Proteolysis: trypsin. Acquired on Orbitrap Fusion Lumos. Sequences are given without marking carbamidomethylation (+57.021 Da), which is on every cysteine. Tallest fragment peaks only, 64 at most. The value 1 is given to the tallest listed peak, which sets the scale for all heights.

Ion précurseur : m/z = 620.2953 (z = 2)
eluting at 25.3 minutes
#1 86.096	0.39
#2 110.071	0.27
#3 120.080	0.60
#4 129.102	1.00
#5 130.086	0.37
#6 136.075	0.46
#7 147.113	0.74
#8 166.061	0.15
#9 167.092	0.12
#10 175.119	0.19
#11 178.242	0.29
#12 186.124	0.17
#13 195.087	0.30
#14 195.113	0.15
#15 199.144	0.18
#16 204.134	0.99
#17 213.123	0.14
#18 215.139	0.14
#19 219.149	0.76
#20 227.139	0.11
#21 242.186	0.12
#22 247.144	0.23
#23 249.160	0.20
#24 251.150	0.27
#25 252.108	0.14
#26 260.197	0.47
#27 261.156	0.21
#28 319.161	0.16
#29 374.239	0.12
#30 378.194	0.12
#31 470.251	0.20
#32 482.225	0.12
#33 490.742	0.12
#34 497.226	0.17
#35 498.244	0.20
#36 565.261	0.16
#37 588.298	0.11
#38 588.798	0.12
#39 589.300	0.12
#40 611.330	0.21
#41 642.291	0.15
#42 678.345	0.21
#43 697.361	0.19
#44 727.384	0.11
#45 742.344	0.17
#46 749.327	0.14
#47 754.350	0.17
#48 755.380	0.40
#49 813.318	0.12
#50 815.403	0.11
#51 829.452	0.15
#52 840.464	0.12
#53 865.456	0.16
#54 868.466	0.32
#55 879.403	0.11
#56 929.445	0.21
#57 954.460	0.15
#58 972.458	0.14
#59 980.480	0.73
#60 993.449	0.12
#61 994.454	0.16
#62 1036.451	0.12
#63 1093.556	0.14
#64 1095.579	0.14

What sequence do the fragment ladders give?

The precursor m/z of 620.2953 at charge 2+ translates to a neutral mass of 1238.576 Da.

y ladder, read from the C-terminal end, beginning with water plus a proton (19.018):
y1 147.113: +128.095 = K
y2 204.134: +57.021 = G
y3 319.161: +115.027 = D
y4 482.225: +163.064 = Y
y6 742.344: +260.119 = perhaps L/I + M(+15.99), or P + Y (order unknown)
y7 879.403: +137.059 = H
y8 993.449: +114.046 = N
Spacing between the final y ion and MH+: 246.13 = perhaps F + V (order unknown)

Stepping through the b ions from the N-terminus, beginning from a proton (1.007):
b2 247.144: +246.137 = perhaps F + V (order unknown)
b4 498.244: +251.100 = perhaps H + N (order unknown)
b5 611.330: +113.086 = L/I
b(n) 1036.451: +425.121 = an open gap
Last b ion to MH+ minus water: 185.12 = perhaps G + K (order unknown)

From b 611.330, y 482.225 and the neutral mass: 147.04 = M(+15.99)

The steps fix <gap 246.137>NHLM[Oxidation]YDGK, where a mass stands for residues that they leave open. Leu and Ile weigh the same, so both are written L.

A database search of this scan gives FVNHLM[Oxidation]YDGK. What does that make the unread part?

246.137: FV, 246.137 by calculation
The peptide's calculated mass is 1238.575 Da.

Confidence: 0.99
Assigned peaks: 129.102 y1-H2O, 204.134 y2, 219.149 a2, 147.113 y1, 120.080 immonium F, 136.075 immonium Y, 86.096 immonium L/I, 130.086 y1-NH3, 110.071 immonium H, 247.144 b2, 678.345 y6-CH4SO, 611.330 b5, 929.445 y8-CH4SO, 470.251 a4, 498.244 b4, 742.344 y6, 186.124 y2-H2O, 497.226 y8²⁺, 319.161 y3, 565.261 y5-CH4SO, 972.458 b8-CH4SO, 1036.451 b8, 589.300 precursor-CH4SO²⁺ 13C2, 993.449 y8, 482.225 y4, 588.798 precursor-CH4SO²⁺ 13C, 879.403 y7, 815.403 y7-CH4SO, 588.298 precursor-CH4SO²⁺